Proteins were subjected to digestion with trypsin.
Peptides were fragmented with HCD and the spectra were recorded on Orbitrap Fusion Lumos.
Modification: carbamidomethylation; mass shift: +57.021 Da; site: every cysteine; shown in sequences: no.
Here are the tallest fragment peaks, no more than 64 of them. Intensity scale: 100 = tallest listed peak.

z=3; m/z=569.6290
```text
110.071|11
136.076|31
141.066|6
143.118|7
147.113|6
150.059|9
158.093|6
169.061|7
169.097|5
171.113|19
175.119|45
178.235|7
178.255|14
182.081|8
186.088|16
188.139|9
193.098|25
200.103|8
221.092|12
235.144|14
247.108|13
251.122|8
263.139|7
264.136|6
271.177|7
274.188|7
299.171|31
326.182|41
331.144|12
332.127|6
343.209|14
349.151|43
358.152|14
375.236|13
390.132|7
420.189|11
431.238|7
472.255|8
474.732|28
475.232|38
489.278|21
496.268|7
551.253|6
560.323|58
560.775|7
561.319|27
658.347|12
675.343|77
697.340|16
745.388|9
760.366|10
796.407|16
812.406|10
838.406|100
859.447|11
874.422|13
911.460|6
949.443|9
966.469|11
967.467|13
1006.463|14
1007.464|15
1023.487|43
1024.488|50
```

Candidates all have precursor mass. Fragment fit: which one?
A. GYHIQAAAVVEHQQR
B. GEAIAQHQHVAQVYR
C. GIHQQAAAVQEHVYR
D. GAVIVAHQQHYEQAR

Option A.

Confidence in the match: firm
Marked peaks:
immonium H 110.071
immonium Y 136.076
y(1)-17 158.093
y(1) 175.119
a(2) 193.098
b(2) 221.092
b(3) 358.152
y(3) 431.238
y(13)^3 496.268
y(5) 697.340
y(6) 796.407
b(8) 812.406
Likely interfering peptide: LGQYDANTVR (2+, m/z 568.79): b(2) 171.113, y(2) 274.188, b(3) 299.171, y(3) 375.236, y(4) 489.278, y(6) 675.343, y(7) 838.406, y(8) 966.469, y(9) 1023.487